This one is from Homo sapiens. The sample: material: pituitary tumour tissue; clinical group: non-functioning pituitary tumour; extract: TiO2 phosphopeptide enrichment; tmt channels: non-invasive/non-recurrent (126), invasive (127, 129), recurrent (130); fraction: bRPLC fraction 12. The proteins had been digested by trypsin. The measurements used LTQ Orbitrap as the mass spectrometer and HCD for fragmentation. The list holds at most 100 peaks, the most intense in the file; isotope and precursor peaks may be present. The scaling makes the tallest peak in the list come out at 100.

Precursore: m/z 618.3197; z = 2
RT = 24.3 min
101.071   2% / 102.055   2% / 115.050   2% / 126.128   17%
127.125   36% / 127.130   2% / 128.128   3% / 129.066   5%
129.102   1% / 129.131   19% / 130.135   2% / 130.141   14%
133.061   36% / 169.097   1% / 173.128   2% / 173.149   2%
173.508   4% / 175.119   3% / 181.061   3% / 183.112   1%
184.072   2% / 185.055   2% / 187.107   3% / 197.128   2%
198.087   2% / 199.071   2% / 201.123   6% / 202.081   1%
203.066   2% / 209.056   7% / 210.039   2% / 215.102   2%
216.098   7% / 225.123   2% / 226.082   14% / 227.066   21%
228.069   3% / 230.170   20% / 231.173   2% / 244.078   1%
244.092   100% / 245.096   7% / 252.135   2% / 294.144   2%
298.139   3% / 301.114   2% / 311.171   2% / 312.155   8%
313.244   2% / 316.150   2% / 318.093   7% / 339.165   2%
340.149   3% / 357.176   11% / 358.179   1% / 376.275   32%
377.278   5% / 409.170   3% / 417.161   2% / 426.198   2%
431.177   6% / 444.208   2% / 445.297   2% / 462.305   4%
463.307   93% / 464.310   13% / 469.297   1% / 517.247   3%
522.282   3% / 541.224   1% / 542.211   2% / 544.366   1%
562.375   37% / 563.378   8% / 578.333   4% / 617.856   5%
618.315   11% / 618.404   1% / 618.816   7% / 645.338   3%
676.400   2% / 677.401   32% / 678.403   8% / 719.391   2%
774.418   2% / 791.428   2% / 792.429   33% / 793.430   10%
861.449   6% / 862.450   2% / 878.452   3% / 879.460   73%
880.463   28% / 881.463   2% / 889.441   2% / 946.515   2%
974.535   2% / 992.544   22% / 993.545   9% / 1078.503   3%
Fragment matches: 376.275 = y1 | 463.307 = y2 | 562.375 = y3 | 677.401 = y4 | 792.429 = y5 | 879.460 = y6 | 992.544 = y7 | 244.092 = b2 | 357.176 = b3 | 444.208 = b4 | 445.297 = y2-H2O | 544.366 = y3-H2O | 774.418 = y5-H2O | 861.449 = y6-H2O | 974.535 = y7-H2O | 226.082 = b2-H2O | 227.066 = b2-NH3 | 339.165 = b3-H2O | 340.149 = b3-NH3 | 426.198 = b4-H2O | 541.224 = b5-H2O | 542.211 = b5-NH3 | 216.098 = a2 | 618.315 = precursor²⁺ | 169.097 = int VS-H2O | 173.128 = int LS-CO | 183.112 = int LS-H2O | 185.055 = int SD-H2O | 187.107 = int VS | 201.123 = int LS | 203.066 = int SD | 215.102 = int DV | 298.139 = int LSD-H2O | 316.150 = int LSD | 318.093 = int SDD | 417.161 = int SDDV | 431.177 = int LSDD | 101.071 = imm Q | 230.170 = cleaved tag | 126.128 = reporter | 127.125 = reporter | 127.130 = reporter | 128.128 = reporter | 129.131 = reporter | 130.135 = reporter | 130.141 = reporter | 228.069 = b2-NH3 13C | 231.173 = cleaved tag 13C | 245.096 = b2 13C | 358.179 = b3 13C | 377.278 = y1 13C | 464.310 = y2 13C | 563.378 = y3 13C | 618.816 = precursor²⁺ 13C | 678.403 = y4 13C | 793.430 = y5 13C | 862.450 = y6-H2O 13C | 880.463 = y6 13C | 881.463 = y6 13C2 | 993.545 = y7 13C
ID: DQLSDDVSK[+229.1629] (confidence 99%)
Mass error: +0.4 ppm
Bonds covered: 7 of 8
Neutral mass: 1234.625 Da